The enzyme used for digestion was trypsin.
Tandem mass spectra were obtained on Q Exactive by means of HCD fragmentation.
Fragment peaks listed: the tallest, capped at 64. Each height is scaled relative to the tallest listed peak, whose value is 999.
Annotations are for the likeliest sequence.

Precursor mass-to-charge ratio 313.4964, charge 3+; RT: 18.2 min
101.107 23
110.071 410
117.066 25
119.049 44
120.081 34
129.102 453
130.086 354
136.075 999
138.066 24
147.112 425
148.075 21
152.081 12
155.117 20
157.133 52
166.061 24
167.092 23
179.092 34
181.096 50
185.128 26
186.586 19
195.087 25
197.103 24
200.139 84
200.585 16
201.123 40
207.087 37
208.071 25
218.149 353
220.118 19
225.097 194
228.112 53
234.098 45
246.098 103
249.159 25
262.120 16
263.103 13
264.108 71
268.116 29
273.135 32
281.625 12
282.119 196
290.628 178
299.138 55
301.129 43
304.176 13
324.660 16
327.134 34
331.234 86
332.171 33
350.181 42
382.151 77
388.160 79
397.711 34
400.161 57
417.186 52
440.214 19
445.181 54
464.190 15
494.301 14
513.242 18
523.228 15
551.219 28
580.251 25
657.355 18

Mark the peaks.
* 147.112 = y1
* 218.149 = y2
* 331.234 = y3
* 494.301 = y4
* 657.355 = y5
* 397.711 = y6++
* 282.119 = b3
* 445.181 = b4
* 129.102 = y1-H2O
* 130.086 = y1-NH3
* 200.139 = y2-H2O
* 201.123 = y2-NH3
* 264.108 = b3-H2O
* 117.066 = a2
* 417.186 = a4
* 157.133 = internal LA-CO
* 185.128 = internal LA
* 197.103 = internal SH-CO
* 207.087 = internal SH-H2O
* 225.097 = internal SH
* 273.135 = internal HY-CO
* 299.138 = internal YY-CO
* 301.129 = internal HY
* 327.134 = internal YY
* 388.160 = internal SHY
* 440.214 = internal YYL
* 464.190 = internal HYY
* 101.107 = immonium K
* 110.071 = immonium H
* 136.075 = immonium Y

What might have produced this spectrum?
GSHYYLAK
Certainty: 0.99

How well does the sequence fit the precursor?
The expected m/z is 313.4959, making the error +1.7 ppm.